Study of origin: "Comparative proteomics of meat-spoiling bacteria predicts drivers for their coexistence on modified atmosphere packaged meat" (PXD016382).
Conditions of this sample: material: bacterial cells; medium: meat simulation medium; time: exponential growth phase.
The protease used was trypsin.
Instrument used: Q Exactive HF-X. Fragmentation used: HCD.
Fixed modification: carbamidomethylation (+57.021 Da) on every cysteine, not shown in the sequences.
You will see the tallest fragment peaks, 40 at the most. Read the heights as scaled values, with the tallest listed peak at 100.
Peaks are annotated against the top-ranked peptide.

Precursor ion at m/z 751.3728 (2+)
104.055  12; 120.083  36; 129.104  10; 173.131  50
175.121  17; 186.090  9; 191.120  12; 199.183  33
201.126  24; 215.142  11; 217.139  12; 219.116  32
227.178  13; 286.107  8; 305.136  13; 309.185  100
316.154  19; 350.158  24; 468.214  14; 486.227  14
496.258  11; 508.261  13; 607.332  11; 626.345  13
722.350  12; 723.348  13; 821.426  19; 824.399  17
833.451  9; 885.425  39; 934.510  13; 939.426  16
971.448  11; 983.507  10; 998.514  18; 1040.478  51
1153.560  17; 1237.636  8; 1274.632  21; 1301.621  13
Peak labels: 175.12 [y1 +R], 508.26 [y4 +SVM[Oxidation]], 607.33 [y5 +V], 885.43 [y7 +YD], 998.51 [y8 +I], 1301.62 [y11 +DST], 201.13 [b2 +SI], 316.15 [b3 +D], 821.43 [y7-64], 934.51 [y8-64], 486.23 [b5-18], 173.13 [a2], 104.06 [imm M]
Proposed sequence: SIDSTIYDVSVM[Oxidation]R
Assignment confidence: 0.99
Modified residues: oxidation on M12 | Molecular formula: C63H104N16O24S | Precursor error: +12.0 ppm | Share of listed intensity explained: 33% | Bonds covered: 7 of 12 | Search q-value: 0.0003 | Protein match: HpcH/HpaI aldolase/citrate lyase family protein (RAK27_13175, A0AAW9JWD8) | Location: 229-241 | Taxon: Carnobacterium maltaromaticum | Residues the ladder does not order: S1-I2, S4-T5, Y7-D8, S10-M12
Likely co-fragmented peptide: FAMITDTGYVNDR (2+, m/z 751.86): 219.12 [b2], 350.16 [b3], 723.35 [y6], 824.40 [y7], 939.43 [y8], 1040.48 [y9], 1153.56 [y10]